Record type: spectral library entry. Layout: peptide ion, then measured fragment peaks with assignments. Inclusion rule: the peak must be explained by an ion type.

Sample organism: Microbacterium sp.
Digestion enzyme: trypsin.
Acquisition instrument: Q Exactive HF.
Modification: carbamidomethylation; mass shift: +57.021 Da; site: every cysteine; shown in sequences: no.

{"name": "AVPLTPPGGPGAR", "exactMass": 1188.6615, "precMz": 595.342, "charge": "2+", "mz": [86.097, 143.119, 171.113, 175.119, 183.149, 211.144, 268.166, 312.192, 611.325, 708.381, 809.426, 1019.566], "intensity": [43, 25, 22, 11, 46, 55, 11, 64, 34, 100, 34, 9], "ann": ["Imm-L/I", "a_2", "b_2", "y_1", "PL-CO internal", "PL internal", "b_3", "PLT internal", "y_7", "y_8", "y_9", "y_11"]}
ID confidence: good